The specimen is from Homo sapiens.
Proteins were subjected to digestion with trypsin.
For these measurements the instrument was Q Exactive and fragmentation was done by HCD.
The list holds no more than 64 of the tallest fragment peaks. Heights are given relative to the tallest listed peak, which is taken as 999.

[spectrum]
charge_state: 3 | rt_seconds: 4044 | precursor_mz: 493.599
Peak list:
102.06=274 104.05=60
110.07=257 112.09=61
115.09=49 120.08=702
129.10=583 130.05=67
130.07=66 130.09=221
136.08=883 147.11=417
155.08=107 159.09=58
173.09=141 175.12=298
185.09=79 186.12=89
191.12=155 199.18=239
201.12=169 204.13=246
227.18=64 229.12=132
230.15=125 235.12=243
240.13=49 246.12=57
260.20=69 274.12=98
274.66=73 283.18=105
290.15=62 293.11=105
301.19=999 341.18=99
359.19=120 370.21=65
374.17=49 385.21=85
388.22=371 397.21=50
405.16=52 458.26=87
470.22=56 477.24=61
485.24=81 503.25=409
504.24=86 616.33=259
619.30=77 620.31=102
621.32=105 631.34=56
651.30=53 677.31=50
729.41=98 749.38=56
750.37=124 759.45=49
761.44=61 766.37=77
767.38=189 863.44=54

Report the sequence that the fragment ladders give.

The 3+ precursor at m/z 493.599 corresponds to a neutral mass of 1477.775 Da.

y series, C-terminal end first, starting from the mass of water plus a proton (19.018):
y1 147.11: +128.09 = K
y2 204.13: +57.02 = G
y3 301.19: +97.06 = P
y4 388.22: +87.03 = S
y5 503.25: +115.03 = D
y6 616.33: +113.08 = L/I
y7 729.41: +113.08 = L/I
Delta mass, final y ion to intact peptide (MH+): 749.37 = residues left unassigned

We read the b series from the N-terminus, starting from a proton (1.007):
b2 230.15: +229.14 = possibly K + T
b3 359.19: +129.04 = E
b4 458.26: +99.07 = V
b5 621.32: +163.06 = Y
b6 750.37: +129.05 = E
b7 863.44: +113.07 = L/I

These steps get as far as <229.14>EVYELLDSPGK, leaving the gaps open. Leu and Ile weigh the same, so both are written L.

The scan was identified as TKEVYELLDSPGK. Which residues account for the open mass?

TK accounts for the 229.14 gap (calc. 229.143).
Peptide mass: 1477.766 Da (calculated).

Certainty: 0.99
Peak identities:
  301.19 y3
  136.08 imm(Y)
  129.10 y1-H2O
  147.11 y1
  503.25 y5
  388.22 y4
  102.06 imm(E)
  616.33 y6
  204.13 y2
  199.18 internal LL-CO
  130.09 y1-NH3
  201.12 internal EV-CO
  229.12 internal EV
  230.15 b2
  750.37 b6
  359.19 b3
  155.08 internal PG
  621.32 b5
  283.18 y3-H2O
  293.11 internal YE
  341.18 b3-H2O
  729.41 y7
  186.12 y2-H2O
  458.26 b4
  485.24 y5-H2O
  185.09 internal SP
  370.21 y4-H2O
  227.18 internal LL
  863.44 b7